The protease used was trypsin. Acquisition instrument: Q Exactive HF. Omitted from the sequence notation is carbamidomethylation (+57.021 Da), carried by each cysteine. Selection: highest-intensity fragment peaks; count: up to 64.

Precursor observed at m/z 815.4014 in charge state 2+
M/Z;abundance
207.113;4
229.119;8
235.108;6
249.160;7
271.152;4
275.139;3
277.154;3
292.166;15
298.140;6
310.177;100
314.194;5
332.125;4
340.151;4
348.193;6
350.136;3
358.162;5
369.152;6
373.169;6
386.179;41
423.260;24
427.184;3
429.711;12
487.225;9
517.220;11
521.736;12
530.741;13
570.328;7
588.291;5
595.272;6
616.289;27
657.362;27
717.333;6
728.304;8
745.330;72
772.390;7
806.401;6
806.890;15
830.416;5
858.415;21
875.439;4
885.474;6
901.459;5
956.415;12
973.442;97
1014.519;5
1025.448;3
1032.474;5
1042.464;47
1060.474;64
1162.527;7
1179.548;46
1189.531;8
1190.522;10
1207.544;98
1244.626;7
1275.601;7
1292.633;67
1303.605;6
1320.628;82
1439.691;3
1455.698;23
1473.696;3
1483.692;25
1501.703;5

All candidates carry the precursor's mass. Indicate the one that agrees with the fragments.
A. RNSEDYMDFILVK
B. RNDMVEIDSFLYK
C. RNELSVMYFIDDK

B fits best. Ion matches (b and y): 4 for A, 24 for B and 4 for C.

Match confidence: almost certain
Peak labels: y2 at 310.177, b10 at 1207.544, b8 at 973.442, b11 at 1320.628, b6 at 745.330, a11 at 1292.633, b9 at 1060.474, b9-H2O at 1042.464, a10 at 1179.548, b3 at 386.179, b5 at 616.289, y5 at 657.362, b12 at 1483.692, y3 at 423.260, a12 at 1455.698, b7 at 858.415, p-NH3²⁺ at 806.890, y2-H2O at 292.166, b9²⁺ at 530.741, b8-NH3 at 956.415, b9-H2O²⁺ at 521.736, b7²⁺ at 429.711, b4 at 517.220, b10-NH3 at 1190.522, b8²⁺ at 487.225, b6-NH3 at 728.304, internal VE at 229.119, b10-H2O at 1189.531, y10 at 1244.626, y6 at 772.390, y4 at 570.328, internal LY-CO at 249.160, internal SF at 235.108, internal SFL at 348.193, b3-NH3 at 369.152, b6²⁺ at 373.169, b11-NH3 at 1303.605, a6 at 717.333, y7 at 885.474, b10-H2O²⁺ at 595.272, p-H2O²⁺ at 806.401, internal EID at 358.162, a9 at 1032.474, a5 at 588.291, y8 at 1014.519, a7 at 830.416, b2 at 271.152, internal SF-CO at 207.113, internal DSF-H2O at 332.125, internal EID-H2O at 340.151, y12 at 1473.696, internal LY at 277.154, internal DSF at 350.136